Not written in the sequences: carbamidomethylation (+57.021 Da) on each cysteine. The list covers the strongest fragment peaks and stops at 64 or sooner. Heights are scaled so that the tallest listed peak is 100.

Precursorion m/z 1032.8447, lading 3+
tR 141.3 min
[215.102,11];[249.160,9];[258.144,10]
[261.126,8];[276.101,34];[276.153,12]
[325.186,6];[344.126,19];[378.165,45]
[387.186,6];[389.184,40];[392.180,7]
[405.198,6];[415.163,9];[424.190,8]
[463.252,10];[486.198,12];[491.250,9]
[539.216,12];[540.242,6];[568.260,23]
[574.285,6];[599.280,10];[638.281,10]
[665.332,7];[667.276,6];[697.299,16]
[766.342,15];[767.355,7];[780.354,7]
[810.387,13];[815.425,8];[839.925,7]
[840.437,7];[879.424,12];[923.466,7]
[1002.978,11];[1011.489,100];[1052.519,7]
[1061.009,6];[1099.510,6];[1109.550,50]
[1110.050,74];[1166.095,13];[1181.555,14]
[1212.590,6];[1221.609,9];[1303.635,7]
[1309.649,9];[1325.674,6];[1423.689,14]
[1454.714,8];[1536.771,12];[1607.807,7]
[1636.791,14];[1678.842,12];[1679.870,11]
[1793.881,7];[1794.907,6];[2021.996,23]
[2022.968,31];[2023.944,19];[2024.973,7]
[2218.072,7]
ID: VDYIM(+15.99)QLPVPMDAALNKEELLEYEEK
Conf.: high
PTMs: oxidation on M5
Molecular formula: C138H218N30O46S2
Calculated mass: 3095.5083 Da
Error: +1.3 ppm
Measured neutral mass: 3095.512 Da
Order taken from the database: V1-D2, P10-M11, E25-K26
Labelled peaks: b2 = 215.102 | y2-H2O = 258.144 | int. IM(+15.99) = 261.126 | int. M(+15.99)Q = 276.101 | y2 = 276.153 | int. PMD = 344.126 | b3 = 378.165 | y3-H2O = 387.186 | int. IM(+15.99)Q = 389.184 | int. DYI = 392.180 | y3 = 405.198 | int. PMDA = 415.163 | int. YIM(+15.99) = 424.190 | a4 = 463.252 | int. PMDAA = 486.198 | b4 = 491.250 | int. DYIM(+15.99) = 539.216 | y4 = 568.260 | b5-CH4SO = 574.285 | int. PMDAAL = 599.280 | b5 = 638.281 | y5 = 697.299 | b6 = 766.342 | y6 = 810.387 | b7-CH4SO = 815.425 | y14++ = 839.925 | b7 = 879.424 | y7 = 923.466 | y17-NH3++ = 1002.978 | y17++ = 1011.489 | y8 = 1052.519 | y18++ = 1061.009 | y19++ = 1109.550 | y19++ isotope = 1110.050 | y20++ = 1166.095 | y9 = 1181.555 | y21-NH3++ = 1221.609 | b11 = 1303.635 | y10 = 1309.649 | y11 = 1423.689 | y12 = 1536.771 | y13 = 1607.807 | y14 = 1678.842 | y15 = 1793.881 | y17 = 2021.996 | y19 = 2218.072

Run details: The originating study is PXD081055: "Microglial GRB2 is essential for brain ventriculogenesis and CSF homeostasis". Source organism: Mus musculus. Recorded for this sample: material: whole brain; genotype: wild type (Grb2 fl/fl control). Protease: trypsin. Instrument: Q Exactive Plus (fragmentation by HCD).